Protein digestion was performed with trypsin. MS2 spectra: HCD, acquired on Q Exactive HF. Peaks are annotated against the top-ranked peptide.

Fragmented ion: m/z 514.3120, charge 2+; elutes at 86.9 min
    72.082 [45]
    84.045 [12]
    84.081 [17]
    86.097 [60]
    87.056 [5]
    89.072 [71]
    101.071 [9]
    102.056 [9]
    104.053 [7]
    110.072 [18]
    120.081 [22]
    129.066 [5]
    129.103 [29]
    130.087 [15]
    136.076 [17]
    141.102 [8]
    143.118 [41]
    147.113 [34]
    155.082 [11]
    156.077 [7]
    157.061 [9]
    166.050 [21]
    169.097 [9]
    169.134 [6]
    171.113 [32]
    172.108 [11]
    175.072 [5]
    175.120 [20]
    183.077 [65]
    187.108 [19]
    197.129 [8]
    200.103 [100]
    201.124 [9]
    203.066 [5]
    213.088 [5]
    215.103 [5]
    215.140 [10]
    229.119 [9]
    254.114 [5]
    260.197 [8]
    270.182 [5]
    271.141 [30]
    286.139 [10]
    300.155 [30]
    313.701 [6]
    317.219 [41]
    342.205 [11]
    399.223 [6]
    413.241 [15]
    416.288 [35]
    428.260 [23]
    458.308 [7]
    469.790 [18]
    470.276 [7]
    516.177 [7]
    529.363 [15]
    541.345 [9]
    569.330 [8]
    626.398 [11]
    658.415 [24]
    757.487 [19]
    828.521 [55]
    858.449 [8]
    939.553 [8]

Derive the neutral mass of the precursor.
Take the m/z, subtract 1.00728, multiply what remains by 2, and you get 1026.609 Da.

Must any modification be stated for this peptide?
Modifications to report: none.

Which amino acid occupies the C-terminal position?
Lysine, i.e. K.

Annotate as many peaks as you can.
147.11 [y1 +K] | 260.20 [y2 +L] | 317.22 [y3 +G] | 416.29 [y4 +V] | 658.42 [y6 +EI] | 757.49 [y7 +V] | 828.52 [y8 +A] | 200.10 [b2 +AQ] | 271.14 [b3 +A] | 129.10 [y1-H2O] | 130.09 [y1-NH3] | 939.55 [y9-NH3] | 469.79 [y9-H2O 2+] | 470.28 [y9-NH3 2+] | 183.08 [b2-NH3] | 254.11 [b3-NH3] | 172.11 [a2] | 143.12 [AV-CO internal] | 171.11 [AV internal] | 201.12 [VE-CO internal] | 229.12 [VE internal] | 270.18 [IVG internal] | 300.16 [AVE internal] | 342.21 [VEI internal] | 399.22 [EIVG internal] | 413.24 [AVEI internal] | 72.08 [imm. V] | 84.05 [imm. E-H2O] | 84.08 [imm. K-NH3] | 86.10 [imm. L/I] | 101.07 [imm. Q] | 102.06 [imm. E]

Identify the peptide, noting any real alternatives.
AQAVEIVGLK (prob. 99%)